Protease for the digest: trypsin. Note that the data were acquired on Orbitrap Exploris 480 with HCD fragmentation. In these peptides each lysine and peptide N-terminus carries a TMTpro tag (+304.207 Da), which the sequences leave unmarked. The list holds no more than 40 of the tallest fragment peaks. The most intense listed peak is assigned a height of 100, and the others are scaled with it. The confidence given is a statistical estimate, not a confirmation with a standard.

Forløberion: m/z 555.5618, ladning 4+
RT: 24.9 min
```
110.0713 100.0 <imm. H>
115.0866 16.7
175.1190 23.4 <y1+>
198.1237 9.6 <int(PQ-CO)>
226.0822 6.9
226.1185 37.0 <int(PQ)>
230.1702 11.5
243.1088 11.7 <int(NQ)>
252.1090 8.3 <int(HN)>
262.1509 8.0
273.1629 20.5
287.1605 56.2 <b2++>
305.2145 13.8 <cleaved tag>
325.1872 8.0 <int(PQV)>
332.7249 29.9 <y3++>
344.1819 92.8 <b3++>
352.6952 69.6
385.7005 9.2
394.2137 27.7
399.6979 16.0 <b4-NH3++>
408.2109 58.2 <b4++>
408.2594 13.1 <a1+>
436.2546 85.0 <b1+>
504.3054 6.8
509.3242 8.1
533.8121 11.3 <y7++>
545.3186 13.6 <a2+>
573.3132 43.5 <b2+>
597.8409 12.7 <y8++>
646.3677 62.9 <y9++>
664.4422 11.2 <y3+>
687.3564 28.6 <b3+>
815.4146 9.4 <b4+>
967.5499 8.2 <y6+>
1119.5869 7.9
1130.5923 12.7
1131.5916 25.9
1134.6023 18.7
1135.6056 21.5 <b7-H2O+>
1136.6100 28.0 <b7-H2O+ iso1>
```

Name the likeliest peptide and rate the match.
MHNQIPQVTSDGKR [0.99]

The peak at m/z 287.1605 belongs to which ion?
The annotation at m/z 287.1605 is b2++, which stands for the first 2 residues (MH), charge 2+.

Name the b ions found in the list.
b1, b2, b3 and b4.

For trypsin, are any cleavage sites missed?
1 found, after K13.